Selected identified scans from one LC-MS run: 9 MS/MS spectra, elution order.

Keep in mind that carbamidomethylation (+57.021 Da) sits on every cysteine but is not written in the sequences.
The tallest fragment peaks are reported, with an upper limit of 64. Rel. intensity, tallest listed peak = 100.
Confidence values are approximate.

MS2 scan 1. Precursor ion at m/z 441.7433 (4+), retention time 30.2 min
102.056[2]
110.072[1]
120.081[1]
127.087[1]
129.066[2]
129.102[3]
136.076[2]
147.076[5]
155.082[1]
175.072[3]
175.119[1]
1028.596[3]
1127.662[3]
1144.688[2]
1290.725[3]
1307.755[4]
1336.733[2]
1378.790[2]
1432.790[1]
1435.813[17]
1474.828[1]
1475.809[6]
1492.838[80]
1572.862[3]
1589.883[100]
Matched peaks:
  175.119 y1 +R
  1144.688 y10
  1307.755 y11 +Y
  1378.790 y12 +A
  1435.813 y13 +G
  1492.838 y14 +G
  1589.883 y15 +P
  175.072 b2 +SS
  1028.596 y9-NH3
  1127.662 y10-NH3
  1290.725 y11-NH3
  1474.828 y14-H2O
  1475.809 y14-NH3
  1572.862 y15-NH3
  147.076 a2
  127.087 internal PG-CO
  129.066 internal GA
  155.082 internal PG
  136.076 immonium Y
Assignment: SSPGGAYVTRSSAVRLR 90%
Monoisotopic mass: 1762.9438 Da
Species: Mus musculus
Precursor neutral mass: 1762.944 Da
Order not fixed by the main ion series: V8-L16

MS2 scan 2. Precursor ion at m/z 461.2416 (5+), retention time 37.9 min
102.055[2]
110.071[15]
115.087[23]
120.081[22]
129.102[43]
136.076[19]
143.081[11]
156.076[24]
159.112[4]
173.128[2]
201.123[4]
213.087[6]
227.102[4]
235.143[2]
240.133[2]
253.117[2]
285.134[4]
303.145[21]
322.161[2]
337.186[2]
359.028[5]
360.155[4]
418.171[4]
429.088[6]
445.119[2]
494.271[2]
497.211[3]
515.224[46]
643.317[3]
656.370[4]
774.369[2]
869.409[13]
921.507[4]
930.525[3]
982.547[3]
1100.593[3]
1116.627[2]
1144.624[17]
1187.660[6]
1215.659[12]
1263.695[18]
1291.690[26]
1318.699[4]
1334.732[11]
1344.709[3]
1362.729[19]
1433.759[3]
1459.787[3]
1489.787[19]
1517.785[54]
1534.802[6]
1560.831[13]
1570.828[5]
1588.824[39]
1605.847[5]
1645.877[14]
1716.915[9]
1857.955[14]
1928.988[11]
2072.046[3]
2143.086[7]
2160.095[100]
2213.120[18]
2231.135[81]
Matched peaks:
  156.076 y1 +H
  303.145 y2 +F
  418.171 y3 +D
  515.224 y4 +P
  643.317 y5 +K
  322.161 y5++
  869.409 y7 +PE
  2160.095 y18
  2231.135 y19 +A
  143.081 b2 +AA
  1433.759 b13
  285.134 y2-H2O
  497.211 y4-H2O
  2143.086 y18-NH3
  2213.120 y19-H2O
  115.087 a2
  213.087 internal PD
  227.102 internal PE
  360.155 internal PDF
  102.055 immonium E
  110.071 immonium H
  120.081 immonium F
Assignment: AASVIIRRTGCTFPEKPDFH 90%
Monoisotopic mass: 2301.1688 Da
Species: Mus musculus
Precursor neutral mass: 2301.172 Da
Order not fixed by the main ion series: S3-F13, P14-E15

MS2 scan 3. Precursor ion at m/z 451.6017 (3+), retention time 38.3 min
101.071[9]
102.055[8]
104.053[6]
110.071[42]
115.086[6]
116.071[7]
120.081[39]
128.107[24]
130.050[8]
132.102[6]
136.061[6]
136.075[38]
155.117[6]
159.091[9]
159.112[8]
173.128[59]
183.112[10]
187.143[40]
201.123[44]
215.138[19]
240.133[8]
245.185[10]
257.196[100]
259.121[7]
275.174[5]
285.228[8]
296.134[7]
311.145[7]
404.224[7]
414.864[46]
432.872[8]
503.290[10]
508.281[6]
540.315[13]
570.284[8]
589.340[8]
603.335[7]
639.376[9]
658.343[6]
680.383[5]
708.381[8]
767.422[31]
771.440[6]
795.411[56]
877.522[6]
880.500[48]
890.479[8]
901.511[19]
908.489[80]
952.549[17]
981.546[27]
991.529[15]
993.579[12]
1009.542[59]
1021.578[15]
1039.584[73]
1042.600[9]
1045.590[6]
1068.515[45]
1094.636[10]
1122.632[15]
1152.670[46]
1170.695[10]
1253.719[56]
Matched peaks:
  132.102 y1 +L
  245.185 y2 +I
  540.315 y5 +TGH
  639.376 y6 +V
  952.549 y9 +GQK
  1039.584 y10 +S
  1152.670 y11 +L
  1253.719 y12 +T
  201.123 b2 +VT
  877.522 y8-H2O
  1021.578 y10-H2O
  183.112 b2-H2O
  173.128 a2
  296.134 internal TGH
  101.071 immonium Q
  110.071 immonium H
Assignment: VTLSGQKVTGHIL 99%
Monoisotopic mass: 1351.7823 Da
Species: Mus musculus
Precursor neutral mass: 1351.783 Da
Order not fixed by the main ion series: G5-K7, T9-H11

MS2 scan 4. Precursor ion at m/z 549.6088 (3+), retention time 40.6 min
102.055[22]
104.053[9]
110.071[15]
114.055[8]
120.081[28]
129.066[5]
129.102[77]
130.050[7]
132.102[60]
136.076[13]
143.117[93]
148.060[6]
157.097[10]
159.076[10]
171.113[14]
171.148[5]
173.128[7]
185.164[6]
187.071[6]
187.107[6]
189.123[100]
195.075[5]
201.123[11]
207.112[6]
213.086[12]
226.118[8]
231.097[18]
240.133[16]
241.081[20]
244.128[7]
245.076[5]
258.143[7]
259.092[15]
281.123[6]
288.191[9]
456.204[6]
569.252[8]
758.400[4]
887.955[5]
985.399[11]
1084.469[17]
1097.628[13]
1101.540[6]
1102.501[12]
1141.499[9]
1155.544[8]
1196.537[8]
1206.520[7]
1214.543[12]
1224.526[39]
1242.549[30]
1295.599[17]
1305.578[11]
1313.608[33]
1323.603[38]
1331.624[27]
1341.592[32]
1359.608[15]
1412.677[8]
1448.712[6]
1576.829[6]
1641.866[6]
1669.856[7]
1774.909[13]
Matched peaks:
  132.102 y1 +I
  189.123 y2 +G
  288.191 y3 +V
  259.092 b2 +EE
  171.113 y2-H2O
  241.081 b2-H2O
  985.399 b8-H2O
  1084.469 b9-H2O
  1141.499 b10-H2O
  1242.549 b11-H2O
  102.055 a1
  231.097 a2
  240.133 internal VGT-H2O
  258.143 internal VGT
Assignment: EEEDKKEDVGTVVGI 90%
Monoisotopic mass: 1645.8047 Da
Species: Mus musculus
Precursor neutral mass: 1645.805 Da
Order not fixed by the main ion series: E3-V12

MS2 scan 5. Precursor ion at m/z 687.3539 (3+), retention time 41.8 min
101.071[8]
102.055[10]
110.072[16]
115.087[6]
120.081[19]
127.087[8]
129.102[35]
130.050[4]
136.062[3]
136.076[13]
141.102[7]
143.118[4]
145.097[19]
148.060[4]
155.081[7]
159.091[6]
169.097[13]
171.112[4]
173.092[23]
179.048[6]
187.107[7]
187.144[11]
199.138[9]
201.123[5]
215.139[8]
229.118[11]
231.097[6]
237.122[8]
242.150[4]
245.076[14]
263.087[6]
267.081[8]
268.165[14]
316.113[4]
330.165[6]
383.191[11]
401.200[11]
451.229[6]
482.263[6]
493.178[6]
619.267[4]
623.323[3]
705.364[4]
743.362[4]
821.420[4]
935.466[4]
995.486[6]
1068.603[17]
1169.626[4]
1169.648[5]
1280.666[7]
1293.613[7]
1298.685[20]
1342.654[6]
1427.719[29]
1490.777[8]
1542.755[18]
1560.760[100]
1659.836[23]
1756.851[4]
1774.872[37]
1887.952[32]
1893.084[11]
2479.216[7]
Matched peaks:
  263.087 y2 +ED
  493.178 y4 +TE
  1293.613 y11
  1560.760 y14 +PAV
  1659.836 y15 +V
  1774.872 y16 +D
  1887.952 y17 +I
  173.092 b2 +AT
  401.200 b4 +ID
  245.076 y2-H2O
  1542.755 y14-H2O
  821.420 y15-H2O++
  1756.851 y16-H2O
  935.466 y17-H2O++
  155.081 b2-H2O
  268.165 b3-H2O
  383.191 b4-H2O
  482.263 b5-H2O
  145.097 a2
  141.102 internal PA-CO
  143.118 internal AV-CO
  169.097 internal PA
  171.112 internal AV
  187.144 internal TI-CO
  201.123 internal TV
  215.139 internal TI
  229.118 internal ID
  231.097 internal TE
  330.165 internal TID
  101.071 immonium Q
  102.055 immonium E
Assignment: ATIDVPAVDKTKQTVTEED 90%
Monoisotopic mass: 2059.0321 Da
Species: Mus musculus
Precursor neutral mass: 2059.040 Da
Order not fixed by the main ion series: A1-T2, P6-V8, D9-V15, T16-E17, E18-D19

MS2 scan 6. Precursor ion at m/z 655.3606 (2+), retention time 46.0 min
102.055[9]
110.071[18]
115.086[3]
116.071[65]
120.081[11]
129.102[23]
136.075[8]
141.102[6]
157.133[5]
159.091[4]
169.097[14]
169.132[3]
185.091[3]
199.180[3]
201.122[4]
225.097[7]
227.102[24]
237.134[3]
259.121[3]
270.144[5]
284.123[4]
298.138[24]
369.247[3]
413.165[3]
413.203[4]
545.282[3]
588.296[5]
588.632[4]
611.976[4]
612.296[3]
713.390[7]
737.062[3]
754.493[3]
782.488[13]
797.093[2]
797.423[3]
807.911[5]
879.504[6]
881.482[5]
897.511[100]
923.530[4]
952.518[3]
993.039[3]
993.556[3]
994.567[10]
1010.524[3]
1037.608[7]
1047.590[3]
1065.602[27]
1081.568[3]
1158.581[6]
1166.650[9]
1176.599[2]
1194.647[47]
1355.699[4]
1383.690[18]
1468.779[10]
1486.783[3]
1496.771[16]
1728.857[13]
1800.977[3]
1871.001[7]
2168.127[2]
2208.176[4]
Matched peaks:
  116.071 y1 +P
  413.203 y4 +PAE
  782.488 b8
  897.511 b9 +D
  994.567 b10 +P
  1065.602 b11 +A
  1194.647 b12 +E
  227.102 y2-H2O
  298.138 y3-H2O
  879.504 b9-H2O
  1047.590 b11-H2O
  157.133 a2
  754.493 a8
  1037.608 a11
  1166.650 a12
  141.102 internal PA-CO
  169.097 internal PA
  284.123 internal DPA
  413.165 internal DPAE
  102.055 immonium E
Assignment: AIGRITGLDPAEP 90%
Monoisotopic mass: 1308.7038 Da
Species: Mus musculus
Precursor neutral mass: 1308.707 Da
Order not fixed by the main ion series: A1-L8

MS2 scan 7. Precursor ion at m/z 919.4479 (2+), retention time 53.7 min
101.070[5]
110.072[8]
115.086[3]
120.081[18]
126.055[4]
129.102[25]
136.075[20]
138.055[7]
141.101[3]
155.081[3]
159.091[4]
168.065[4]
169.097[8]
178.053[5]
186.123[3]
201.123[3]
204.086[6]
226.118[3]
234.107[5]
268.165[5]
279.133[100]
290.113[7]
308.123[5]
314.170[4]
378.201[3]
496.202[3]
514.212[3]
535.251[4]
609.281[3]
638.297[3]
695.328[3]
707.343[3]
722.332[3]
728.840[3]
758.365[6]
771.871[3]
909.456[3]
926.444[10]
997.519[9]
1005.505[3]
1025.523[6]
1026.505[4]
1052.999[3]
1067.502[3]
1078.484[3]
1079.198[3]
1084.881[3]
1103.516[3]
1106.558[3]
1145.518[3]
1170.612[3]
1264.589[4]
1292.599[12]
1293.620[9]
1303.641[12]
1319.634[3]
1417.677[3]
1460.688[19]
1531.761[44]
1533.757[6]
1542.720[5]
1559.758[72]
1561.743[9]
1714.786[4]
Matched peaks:
  279.133 y2 +PY
  378.201 y3 +V
  1303.641 y11
  1417.677 y12 +N
  308.123 b3 +GSY
  535.251 b5 +LN
  1292.599 b11
  695.328 b12++ +P
  1460.688 b13 +A
  1559.758 b14 +V
  290.113 b3-H2O
  722.332 b13-NH3++
  1542.720 b14-NH3
  771.871 b14-NH3++
  1531.761 a14
  141.101 internal PA-CO
  169.097 internal PA
  268.165 internal PAV
  120.081 immonium F
  136.075 immonium Y
Assignment: GSYLNPNNREFPAVPY 99%
Monoisotopic mass: 1836.8795 Da
Precursor neutral mass: 1836.881 Da
Order not fixed by the main ion series: G1-Y3, P6-F11, P15-Y16

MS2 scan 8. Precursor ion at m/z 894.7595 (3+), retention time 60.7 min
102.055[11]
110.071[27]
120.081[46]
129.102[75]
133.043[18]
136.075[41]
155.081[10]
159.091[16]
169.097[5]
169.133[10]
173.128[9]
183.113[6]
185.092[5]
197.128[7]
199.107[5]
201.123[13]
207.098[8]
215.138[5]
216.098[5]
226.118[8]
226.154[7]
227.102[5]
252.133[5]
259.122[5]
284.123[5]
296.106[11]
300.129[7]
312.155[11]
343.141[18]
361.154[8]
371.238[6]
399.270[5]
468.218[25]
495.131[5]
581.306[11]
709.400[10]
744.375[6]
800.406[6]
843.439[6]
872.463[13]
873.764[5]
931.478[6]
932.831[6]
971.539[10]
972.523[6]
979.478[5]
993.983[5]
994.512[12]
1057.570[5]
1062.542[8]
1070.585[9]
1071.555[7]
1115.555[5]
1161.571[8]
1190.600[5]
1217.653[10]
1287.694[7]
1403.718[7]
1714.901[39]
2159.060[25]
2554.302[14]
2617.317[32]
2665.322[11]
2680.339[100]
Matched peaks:
  300.129 y3 +HSG
  468.218 y5 +PA
  581.306 y6 +L
  709.400 y7 +K
  872.463 y8 +Y
  971.539 y9 +V
  1070.585 y10 +V
  1217.653 y11 +F
  1714.901 y15
  2159.060 y20
  1161.571 y21++ +Y
  201.123 b2 +LS
  361.154 b3 +C
  800.406 y14-H2O++
  183.113 b2-H2O
  343.141 b3-H2O
  173.128 a2
  169.097 internal PA
  169.133 internal PV-CO
  197.128 internal PV
  226.118 internal QP
  312.155 internal PVD
  744.375 internal PVDWFV
  110.071 immonium H
  120.081 immonium F
  133.043 immonium C(cam)
  136.075 immonium Y
  159.091 immonium W
Assignment: LSCYGDSGQPVDWFVVYKLPAHSG 99%
Monoisotopic mass: 2681.2584 Da
Species: Mus musculus
Precursor neutral mass: 2681.257 Da
Order not fixed by the main ion series: L1-S2, G5-Q9, P10-W13, P20-A21, H22-G24

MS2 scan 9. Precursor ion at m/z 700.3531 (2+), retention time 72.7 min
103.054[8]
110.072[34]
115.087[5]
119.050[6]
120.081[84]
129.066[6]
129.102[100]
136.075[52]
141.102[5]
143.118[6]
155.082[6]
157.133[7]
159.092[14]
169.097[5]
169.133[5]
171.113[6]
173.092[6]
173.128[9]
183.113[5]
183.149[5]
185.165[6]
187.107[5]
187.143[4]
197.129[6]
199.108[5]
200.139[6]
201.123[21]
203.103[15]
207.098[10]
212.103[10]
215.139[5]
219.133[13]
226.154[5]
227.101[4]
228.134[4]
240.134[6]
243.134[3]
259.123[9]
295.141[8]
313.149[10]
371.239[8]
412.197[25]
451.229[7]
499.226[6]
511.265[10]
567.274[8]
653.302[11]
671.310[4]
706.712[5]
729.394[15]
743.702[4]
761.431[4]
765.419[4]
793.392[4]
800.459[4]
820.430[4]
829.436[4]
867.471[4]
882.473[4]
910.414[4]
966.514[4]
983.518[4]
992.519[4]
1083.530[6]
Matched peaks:
  219.133 y2 +SL
  729.394 y6
  173.092 b2 +AT
  671.310 b6
  201.123 y2-H2O
  155.082 b2-H2O
  653.302 b6-H2O
  159.092 immonium W
Assignment: ATPNTWPWQVSL 90%
Monoisotopic mass: 1398.6932 Da
Species: Mus musculus
Precursor neutral mass: 1398.692 Da
Order not fixed by the main ion series: A1-T2, P3-W6, P7-V10, S11-L12

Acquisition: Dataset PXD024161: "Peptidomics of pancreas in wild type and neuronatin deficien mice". organism=Mus musculus. Pancreas biopsies (~20 mg) homogenised in 6 M guanidine HCl, acetonitrile precipitation, HLB solid phase extraction, reduction and alkylation; nano LC on Ultimate 3000 with Q Exactive Plus Orbitrap, identification with Peaks against mouse SwissProt. Recorded for this sample: material: pancreas; extract: peptides, guanidine HCl extraction and solid phase extraction, reduced and alkylated. Prep note: protease digestion skipped.